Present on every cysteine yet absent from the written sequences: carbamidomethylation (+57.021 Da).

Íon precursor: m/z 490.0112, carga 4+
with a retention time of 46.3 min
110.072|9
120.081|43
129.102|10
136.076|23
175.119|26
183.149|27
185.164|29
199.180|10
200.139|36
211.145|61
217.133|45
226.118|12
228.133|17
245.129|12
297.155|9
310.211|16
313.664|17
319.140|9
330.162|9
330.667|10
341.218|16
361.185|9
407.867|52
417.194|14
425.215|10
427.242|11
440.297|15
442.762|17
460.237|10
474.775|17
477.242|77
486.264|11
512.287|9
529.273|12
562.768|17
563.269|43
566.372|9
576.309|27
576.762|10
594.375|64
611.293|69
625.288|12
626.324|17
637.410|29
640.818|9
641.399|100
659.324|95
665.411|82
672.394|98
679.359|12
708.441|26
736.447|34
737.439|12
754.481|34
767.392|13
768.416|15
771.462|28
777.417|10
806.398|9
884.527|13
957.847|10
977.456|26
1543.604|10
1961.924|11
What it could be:
#1 RVLAPGAAPFGNFPHYSR - 99%
Formula: C91H133N27O22
Monoisotopic mass: 1956.0118 Da
Intensity explained: 39%
Bonds covered: 10 of 17
Species: Homo sapiens
Precursor neutral mass: 1956.016 Da
Fragment ions: 110.072: imm(H), 120.081: b2-NH3++, 136.076: imm(Y), 175.119: y1, 226.118: int(APG), 245.129: y2-NH3, 297.155: int(APGA), 319.140: int(FGN), 330.162: y5++, 407.867: y10+++, 425.215: y3, 440.297: b4, 562.768: y9++, 576.309: b12++, 594.375: b6, 611.293: y10++, 659.324: y5, 665.411: b7, 736.447: b8, 806.398: y6, 977.456: y8

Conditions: This sample is of Homo sapiens origin. Acquired with HCD fragmentation.